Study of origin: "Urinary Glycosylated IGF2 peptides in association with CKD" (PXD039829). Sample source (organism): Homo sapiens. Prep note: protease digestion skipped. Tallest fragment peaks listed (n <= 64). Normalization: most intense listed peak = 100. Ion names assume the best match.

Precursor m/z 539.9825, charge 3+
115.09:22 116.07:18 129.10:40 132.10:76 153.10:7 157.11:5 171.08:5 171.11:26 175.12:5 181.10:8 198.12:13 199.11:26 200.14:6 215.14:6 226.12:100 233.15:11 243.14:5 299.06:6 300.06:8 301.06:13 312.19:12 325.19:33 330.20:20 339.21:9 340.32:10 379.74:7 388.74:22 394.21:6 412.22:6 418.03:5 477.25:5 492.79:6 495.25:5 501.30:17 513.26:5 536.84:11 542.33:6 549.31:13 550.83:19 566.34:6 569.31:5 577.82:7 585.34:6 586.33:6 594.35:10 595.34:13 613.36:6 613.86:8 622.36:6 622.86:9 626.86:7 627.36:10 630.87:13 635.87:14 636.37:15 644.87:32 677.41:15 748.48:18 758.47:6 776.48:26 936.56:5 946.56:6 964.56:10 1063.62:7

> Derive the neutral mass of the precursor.
Neutral mass = 3 × (m/z − 1.00728) = 1616.926 Da.

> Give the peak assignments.
y1 = 132.10; y2-H2O = 215.14; y2 = 233.15; y3-H2O = 312.19; internal VPQ = 325.19; y3 = 330.20; b5^2 = 339.21; b6-H2O^2 = 379.74; b6^2 = 388.74; internal PQVS = 412.22; b8-NH3^2 = 492.79; b8^2 = 501.30; b4 = 549.31; b9^2 = 550.83; b10-H2O^2 = 585.34; b10^2 = 594.35; b11-H2O^2 = 635.87; b11-H2O^2 isotope = 636.37; b11^2 = 644.87; b5 = 677.41; a6 = 748.48; b6-H2O = 758.47; b6 = 776.48

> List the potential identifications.
RYTKKVPQVSTPTL (confident, 99%)

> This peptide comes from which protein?
Albumin (ALB, P02768), residues 434 to 447.